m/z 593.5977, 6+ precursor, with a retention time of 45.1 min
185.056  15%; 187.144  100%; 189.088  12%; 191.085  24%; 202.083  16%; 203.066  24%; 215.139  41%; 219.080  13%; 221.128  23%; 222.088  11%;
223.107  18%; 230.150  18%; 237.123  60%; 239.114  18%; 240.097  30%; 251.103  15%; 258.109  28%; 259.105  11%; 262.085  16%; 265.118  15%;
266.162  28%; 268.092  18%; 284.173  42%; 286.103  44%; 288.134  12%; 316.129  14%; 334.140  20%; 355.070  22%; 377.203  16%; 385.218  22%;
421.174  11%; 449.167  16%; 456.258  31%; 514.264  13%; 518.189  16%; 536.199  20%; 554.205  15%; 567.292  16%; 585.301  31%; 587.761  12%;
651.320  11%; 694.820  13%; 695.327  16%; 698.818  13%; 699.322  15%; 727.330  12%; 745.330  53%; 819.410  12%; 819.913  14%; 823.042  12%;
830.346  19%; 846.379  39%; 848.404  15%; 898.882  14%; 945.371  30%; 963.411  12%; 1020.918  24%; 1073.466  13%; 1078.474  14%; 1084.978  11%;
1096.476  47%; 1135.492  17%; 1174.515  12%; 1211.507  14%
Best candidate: DSTYSMSSTLTLTKDEYERHN[Deamidated]SYTC[Carbamidomethyl]EATHK (98%)
Modified residues: deamidation on N21 and carbamidomethylation on C25
Precursor mass error: +0.5 ppm
Matched intensity: 68%
Bonds covered: 17 of 29
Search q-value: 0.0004
Order not shown by the fragments: D1-S2, T3-S5, M6-L10, Y17-H20, S22-Y23, H29-K30
Identified fragments:
m/z 185.06: b2-H2O
m/z 187.14: internal-TL-CO
m/z 189.09: internal-ST
m/z 191.09: internal-SM-CO
m/z 203.07: b2
m/z 215.14: internal-TL
m/z 219.08: internal-SM
m/z 223.11: internal-YS-CO
m/z 230.15: internal-TK
m/z 237.12: internal-TY-CO
m/z 239.11: internal-TH
m/z 251.10: internal-YS
m/z 262.09: internal-TC[Carbamidomethyl]
m/z 265.12: internal-TY
m/z 266.16: y2-H2O
m/z 284.17: y2
m/z 286.10: b3-H2O
m/z 385.22: y3
m/z 449.17: b4-H2O
m/z 456.26: y4
m/z 536.20: b5-H2O
m/z 554.21: b5
m/z 567.29: y5-H2O
m/z 585.30: y5
m/z 727.33: y6-H2O
m/z 745.33: y6
m/z 846.38: y7
m/z 898.88: y14^2+
m/z 963.41: y15^2+
m/z 1020.92: y16^2+
m/z 1073.47: b10
m/z 1078.47: y9-H2O
m/z 1084.98: y17^2+
m/z 1096.48: y9
m/z 1135.49: y18^2+
m/z 1174.52: b11
m/z 1211.51: y10

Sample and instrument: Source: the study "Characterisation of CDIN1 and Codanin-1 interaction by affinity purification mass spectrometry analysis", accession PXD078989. Species sampled: Homo sapiens. Sample details: strain: HUDEP-2. Digest: trypsin. MS2 spectra: HCD, acquired on Q Exactive.